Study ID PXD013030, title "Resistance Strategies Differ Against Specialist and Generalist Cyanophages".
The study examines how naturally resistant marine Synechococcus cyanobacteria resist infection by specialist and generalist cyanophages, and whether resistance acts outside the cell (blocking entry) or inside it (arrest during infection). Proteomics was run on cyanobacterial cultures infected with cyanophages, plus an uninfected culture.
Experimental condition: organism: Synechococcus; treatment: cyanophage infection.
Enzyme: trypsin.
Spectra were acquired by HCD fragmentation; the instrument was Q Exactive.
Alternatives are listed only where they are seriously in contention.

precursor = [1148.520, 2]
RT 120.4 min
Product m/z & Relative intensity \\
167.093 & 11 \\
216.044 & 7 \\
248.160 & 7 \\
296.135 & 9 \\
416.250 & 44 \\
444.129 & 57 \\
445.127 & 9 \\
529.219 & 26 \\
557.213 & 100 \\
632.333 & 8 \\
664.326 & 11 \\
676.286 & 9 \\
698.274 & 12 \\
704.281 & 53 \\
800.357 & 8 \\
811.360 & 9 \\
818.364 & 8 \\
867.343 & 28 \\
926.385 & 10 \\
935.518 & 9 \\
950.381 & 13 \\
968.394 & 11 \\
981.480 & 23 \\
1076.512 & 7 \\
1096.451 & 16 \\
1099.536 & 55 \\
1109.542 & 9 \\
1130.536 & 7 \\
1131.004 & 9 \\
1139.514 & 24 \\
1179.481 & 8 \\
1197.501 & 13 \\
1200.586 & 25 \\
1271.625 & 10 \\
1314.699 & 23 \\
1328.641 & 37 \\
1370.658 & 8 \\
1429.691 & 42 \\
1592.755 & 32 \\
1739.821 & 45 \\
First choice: H[Carbamidomethyl]TDATDIDNFSATSVTNNSTK
Match probability: 20%
Lower-ranked matches: [Carbamidomethyl]-HTDATDIDNFSATSVTNNSTK [15%]
Measured neutral mass: 2295.025 Da
Peak assignments, assuming the first: 167.093 a_1, 248.160 y_2, 296.135 b_2, 664.326 y_6, 698.274 b_6, 811.360 b_7, 926.385 b_8, 1109.542 y_11, 1139.514 p-H2O++, 1370.658 y_13